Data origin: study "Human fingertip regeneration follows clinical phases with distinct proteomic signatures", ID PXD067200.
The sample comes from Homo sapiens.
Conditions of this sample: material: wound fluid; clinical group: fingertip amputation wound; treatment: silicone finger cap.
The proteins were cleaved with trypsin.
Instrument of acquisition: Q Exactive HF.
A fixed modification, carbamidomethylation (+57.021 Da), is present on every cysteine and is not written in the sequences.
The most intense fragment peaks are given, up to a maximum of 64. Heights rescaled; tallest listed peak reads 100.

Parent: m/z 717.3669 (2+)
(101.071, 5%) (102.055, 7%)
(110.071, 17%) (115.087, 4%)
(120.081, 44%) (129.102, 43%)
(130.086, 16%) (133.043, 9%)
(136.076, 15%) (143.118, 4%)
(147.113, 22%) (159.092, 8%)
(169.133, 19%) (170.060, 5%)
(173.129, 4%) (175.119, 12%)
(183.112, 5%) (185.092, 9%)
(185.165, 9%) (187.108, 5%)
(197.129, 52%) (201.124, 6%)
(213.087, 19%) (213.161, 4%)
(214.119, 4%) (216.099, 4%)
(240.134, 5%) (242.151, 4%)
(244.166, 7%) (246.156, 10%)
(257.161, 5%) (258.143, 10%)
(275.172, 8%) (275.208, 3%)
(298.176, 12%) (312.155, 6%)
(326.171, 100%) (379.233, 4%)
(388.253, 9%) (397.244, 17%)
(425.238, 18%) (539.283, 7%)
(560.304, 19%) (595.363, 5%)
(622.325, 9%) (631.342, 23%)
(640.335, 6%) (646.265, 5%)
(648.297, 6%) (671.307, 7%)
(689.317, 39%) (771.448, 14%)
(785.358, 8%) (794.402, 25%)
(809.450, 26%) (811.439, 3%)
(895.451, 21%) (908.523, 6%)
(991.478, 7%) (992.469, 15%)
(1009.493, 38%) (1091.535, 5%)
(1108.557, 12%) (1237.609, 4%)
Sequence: (+26.02)-LGEVNTYAGDLQK (prob. 0.90)
Calculated mass: 1432.7198 Da
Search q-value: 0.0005
Organism: Homo sapiens
Observed mass: 1432.719 Da
Residues whose order the peaks leave open: L1-G2, G9-D10
Fragment ions: b3 at 326.171, b2 at 197.129, y1-H2O at 129.102, y9 at 1009.493, y7 at 794.402, y6 at 631.342, y1 at 147.113, y8 at 895.451, y5 at 560.304, a2 at 169.133, b4 at 425.238, a4 at 397.244, y1-NH3 at 130.086, y9-NH3 at 992.469, imm. Y at 136.076, y10 at 1108.557, a3 at 298.176, y2-NH3 at 258.143, b6-H2O at 622.325, y3 at 388.253, y2 at 275.172, b5 at 539.283, y9-H2O at 991.478, imm. E at 102.055, b6 at 640.335, imm. Q at 101.071, y10-NH3 at 1091.535, y2-H2O at 257.161, internal LQ at 242.151, internal NT at 216.099, internal VN at 214.119, y11 at 1237.609